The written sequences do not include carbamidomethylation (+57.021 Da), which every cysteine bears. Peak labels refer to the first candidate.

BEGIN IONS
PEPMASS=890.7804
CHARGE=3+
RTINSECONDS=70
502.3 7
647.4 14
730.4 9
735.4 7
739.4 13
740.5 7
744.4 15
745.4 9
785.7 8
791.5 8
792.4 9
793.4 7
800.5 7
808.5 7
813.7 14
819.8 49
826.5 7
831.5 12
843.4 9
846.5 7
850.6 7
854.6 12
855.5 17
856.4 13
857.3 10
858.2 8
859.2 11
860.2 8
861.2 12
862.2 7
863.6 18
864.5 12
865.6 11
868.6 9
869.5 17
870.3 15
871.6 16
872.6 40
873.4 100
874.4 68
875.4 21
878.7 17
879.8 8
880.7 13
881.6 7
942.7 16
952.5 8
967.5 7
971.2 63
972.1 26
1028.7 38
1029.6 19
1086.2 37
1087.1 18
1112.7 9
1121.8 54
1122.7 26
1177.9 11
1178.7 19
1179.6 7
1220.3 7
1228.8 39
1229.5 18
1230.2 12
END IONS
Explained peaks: b7 730.4 | y7 739.4 | y7 isotope 740.5 | y23^3 819.8 | b16-H2O^2 843.4 | y8 854.6 | y17^2 942.7 | y9 967.5 | y18^2 971.2 | y19^2 1028.7 | y20^2 1086.2 | y21^2 1121.8 | y23^2 1228.8
Leading candidate: TLTIADN[Deamidated]GVGM[Oxidation]NRDEVIDHLGTIAK 0.90
PTMs: deamidation on N7 and oxidation on M11
Molecular formula: C112H188N32O41S
Calculated mass: 2669.3330 Da
Residues the ladder does not order: T1-L2, T3-I4, V9-V16, H19-K25

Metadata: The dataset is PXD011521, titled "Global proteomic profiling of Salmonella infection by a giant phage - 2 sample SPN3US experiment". The proteins had been digested by trypsin. Instrument of acquisition: LTQ Orbitrap Velos. The fragment scans are low resolution (about ±0.5 m/z).